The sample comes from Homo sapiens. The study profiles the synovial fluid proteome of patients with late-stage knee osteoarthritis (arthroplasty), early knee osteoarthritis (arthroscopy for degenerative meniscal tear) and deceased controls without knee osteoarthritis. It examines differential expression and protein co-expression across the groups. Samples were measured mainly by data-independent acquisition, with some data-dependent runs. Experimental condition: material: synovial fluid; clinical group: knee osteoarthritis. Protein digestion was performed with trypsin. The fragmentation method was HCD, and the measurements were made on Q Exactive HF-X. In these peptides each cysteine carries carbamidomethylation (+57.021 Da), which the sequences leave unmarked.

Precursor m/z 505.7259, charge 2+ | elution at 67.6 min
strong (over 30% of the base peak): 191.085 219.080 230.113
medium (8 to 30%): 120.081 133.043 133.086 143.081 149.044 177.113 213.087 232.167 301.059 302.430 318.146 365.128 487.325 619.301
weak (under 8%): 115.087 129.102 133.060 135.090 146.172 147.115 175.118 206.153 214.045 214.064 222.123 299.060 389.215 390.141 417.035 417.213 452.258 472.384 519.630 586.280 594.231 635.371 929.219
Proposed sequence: SMVVFGCPN
Estimated confidence: 0.99
Modified residues: only the fixed ones
Mass error: +1.1 ppm
Intensity explained: 56%
Bonds covered: 6 of 8
Source protein: Complement C3 (C3, P01024)
Residues: 1655-1663
Organism: Homo sapiens
Specificity: one end was not made by the enzyme
Peak assignments: imm(F) (120.081) | imm(C(cam)) (133.043) | y1 (133.060) | a2 (191.085) | y2-NH3 (213.087) | b2 (219.080) | y2 (230.113) | b3 (318.146) | int(FGC) (365.128) | y3 (390.141) | b4 (417.213) | y5 (594.231)